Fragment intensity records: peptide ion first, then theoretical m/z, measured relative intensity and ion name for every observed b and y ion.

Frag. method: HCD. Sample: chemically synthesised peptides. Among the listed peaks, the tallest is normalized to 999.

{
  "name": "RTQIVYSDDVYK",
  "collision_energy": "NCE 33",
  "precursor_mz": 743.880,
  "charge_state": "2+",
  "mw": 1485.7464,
  "data": {"147.113": [249, "y1"], "310.176": [363, "y2"], "409.245": [87, "y3"], "499.299": [34, "b4"], "524.271": [41, "y4"], "598.367": [159, "b5"], "726.330": [26, "y6"], "761.430": [83, "b6"], "848.462": [35, "b7"], "889.394": [32, "y7"], "963.489": [157, "b8"], "988.462": [18, "y8"], "1078.516": [999, "b9"], "1177.585": [361, "b10"], "1340.648": [159, "b11"]}
}

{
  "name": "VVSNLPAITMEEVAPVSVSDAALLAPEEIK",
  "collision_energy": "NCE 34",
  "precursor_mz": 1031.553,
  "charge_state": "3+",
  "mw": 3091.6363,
  "data": {"147.113": [87, "y1"], "199.144": [102, "b2"], "260.197": [94, "y2"], "286.176": [43, "b3"], "389.239": [72, "y3"], "400.219": [94, "b4"], "513.303": [305, "b5"], "518.282": [29, "y4"], "610.356": [24, "b6"], "615.335": [999, "y5"], "678.374": [18, "y13^2"], "681.393": [67, "b7"], "686.372": [671, "y6"], "794.477": [137, "b8"], "799.456": [307, "y7"], "819.951": [20, "y16^2"], "895.525": [61, "b9"], "912.540": [212, "y8"], "983.577": [162, "y9"], "1026.565": [35, "b10"], "1054.614": [124, "y10"], "1155.608": [41, "b11"], "1169.641": [94, "y11"], "1256.673": [273, "y12"], "1284.650": [98, "b12"], "1355.742": [69, "y13"], "1383.719": [49, "b13"], "1442.774": [142, "y14"], "1454.756": [80, "b14"], "1541.842": [26, "y15"], "1638.895": [171, "y16"], "1709.932": [33, "y17"]}
}

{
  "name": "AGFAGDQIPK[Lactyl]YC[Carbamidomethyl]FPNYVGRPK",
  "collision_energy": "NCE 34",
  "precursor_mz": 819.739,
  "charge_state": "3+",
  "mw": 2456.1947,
  "data": {"129.066": [161, "b2"], "147.113": [410, "y1"], "244.166": [795, "y2"], "276.134": [620, "b3"], "347.171": [112, "b4"], "457.288": [274, "y4"], "465.761": [100, "y8^2"], "519.220": [82, "b6"], "556.357": [189, "y5"], "647.278": [90, "b7"], "719.420": [113, "y6"], "760.362": [148, "b8"], "833.463": [65, "y7"], "930.516": [999, "y8"], "1077.584": [310, "y9"]}
}

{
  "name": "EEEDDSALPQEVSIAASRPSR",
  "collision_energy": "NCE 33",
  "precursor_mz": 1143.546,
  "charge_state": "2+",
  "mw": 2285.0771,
  "data": {"175.119": [135, "y1"], "259.092": [35, "b2"], "359.204": [151, "y3"], "673.374": [34, "y6"], "699.378": [477, "y13^2"], "744.411": [51, "y7"], "755.920": [72, "y14^2"], "776.258": [53, "b7"], "791.439": [70, "y15^2"], "834.955": [999, "y16^2"], "889.342": [36, "b8"], "892.469": [425, "y17^2"], "944.527": [68, "y9"], "949.982": [87, "y18^2"], "1014.503": [121, "y19^2"], "1043.596": [85, "y10"], "1397.750": [186, "y13"]}
}

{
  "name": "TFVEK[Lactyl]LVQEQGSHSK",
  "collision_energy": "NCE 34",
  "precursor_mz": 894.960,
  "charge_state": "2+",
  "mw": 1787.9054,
  "data": {"147.113": [585, "y1"], "234.145": [177, "y2"], "249.123": [999, "b2"], "348.192": [352, "b3"], "371.204": [252, "y3"], "458.236": [264, "y4"], "477.234": [134, "b4"], "515.257": [236, "y5"], "637.835": [108, "b10^2"], "677.350": [135, "b5"], "772.358": [221, "y7"], "900.417": [365, "y8"], "999.485": [709, "y9"], "1112.569": [612, "y10"], "1312.686": [300, "y11"], "1441.728": [171, "y12"], "1540.797": [162, "y13"]}
}

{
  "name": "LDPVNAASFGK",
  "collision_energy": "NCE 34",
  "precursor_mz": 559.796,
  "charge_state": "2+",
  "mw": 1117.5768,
  "data": {"147.113": [808, "y1"], "204.134": [146, "y2"], "229.118": [608, "b2"], "326.171": [171, "b3"], "351.203": [153, "y3"], "438.235": [205, "y4"], "445.740": [511, "y9^2"], "509.272": [243, "y5"], "580.309": [200, "y6"], "694.352": [999, "y7"], "793.420": [396, "y8"], "890.473": [405, "y9"]}
}